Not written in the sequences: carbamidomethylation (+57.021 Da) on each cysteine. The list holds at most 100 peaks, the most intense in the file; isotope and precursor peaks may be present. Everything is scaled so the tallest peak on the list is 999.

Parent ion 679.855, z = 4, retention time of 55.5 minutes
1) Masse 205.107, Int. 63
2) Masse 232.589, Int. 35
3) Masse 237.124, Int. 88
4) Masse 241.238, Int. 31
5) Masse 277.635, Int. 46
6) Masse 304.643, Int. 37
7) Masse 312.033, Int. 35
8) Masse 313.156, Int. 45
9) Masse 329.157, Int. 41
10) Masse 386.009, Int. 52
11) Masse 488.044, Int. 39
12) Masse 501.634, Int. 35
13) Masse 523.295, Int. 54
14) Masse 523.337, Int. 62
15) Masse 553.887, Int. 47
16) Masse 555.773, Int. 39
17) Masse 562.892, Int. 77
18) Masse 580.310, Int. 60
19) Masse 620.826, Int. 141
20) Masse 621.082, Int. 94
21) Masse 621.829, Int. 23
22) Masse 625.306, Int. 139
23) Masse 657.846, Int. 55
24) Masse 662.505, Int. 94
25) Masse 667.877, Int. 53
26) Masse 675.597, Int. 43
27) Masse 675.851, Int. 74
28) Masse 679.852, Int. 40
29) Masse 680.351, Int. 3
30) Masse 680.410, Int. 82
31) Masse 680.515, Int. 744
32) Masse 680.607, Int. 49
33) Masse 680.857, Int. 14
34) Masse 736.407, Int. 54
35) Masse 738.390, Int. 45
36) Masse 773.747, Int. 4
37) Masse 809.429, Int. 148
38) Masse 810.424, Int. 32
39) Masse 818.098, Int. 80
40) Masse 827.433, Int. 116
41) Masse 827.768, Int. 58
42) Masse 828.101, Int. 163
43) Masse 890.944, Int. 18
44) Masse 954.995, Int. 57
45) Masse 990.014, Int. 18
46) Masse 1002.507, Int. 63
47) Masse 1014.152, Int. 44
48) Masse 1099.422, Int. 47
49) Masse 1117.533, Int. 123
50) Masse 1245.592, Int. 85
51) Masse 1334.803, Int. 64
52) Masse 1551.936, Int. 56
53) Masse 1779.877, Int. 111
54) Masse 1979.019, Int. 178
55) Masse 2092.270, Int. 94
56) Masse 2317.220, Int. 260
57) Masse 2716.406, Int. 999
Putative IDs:
  GRDPQALAKAVQVHQDTLRTMYFA [very high]
Chemical formula: C119H190N36O35S | Bonds covered: 12 of 23 | Protein match: Protein argonaute-1 (AGO1, Q9UL18) | Residues: 834-857 | Protein's organism: Homo sapiens
Peak annotations: 237.124 y2, 277.635 b5^2, 304.643 b6-17^2, 313.156 b6^2, 329.157 b3, 625.306 b6, 667.877 b13^2, 675.597 precursor-17^4, 675.851 precursor-17^4 13C, 679.852 precursor^4, 736.407 b14^2, 738.390 b7, 809.429 b8, 827.433 b22^3, 827.768 b22^3 13C, 828.101 b22^3 13C2, 990.014 y17^2, 1002.507 y8, 1117.533 y9, 1245.592 y10, 1779.877 y15, 1979.019 y17, 2317.220 b21, 2716.406 precursor

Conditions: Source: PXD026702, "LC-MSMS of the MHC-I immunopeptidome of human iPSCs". The sample analysed here came from Homo sapiens. Conditions of this sample: strain: hiPSC22; material: cells; treatment: untreated; extract: MHC class I immunoprecipitation (W6/32). There was no protease digestion in this experiment. Measured on Q Exactive HF.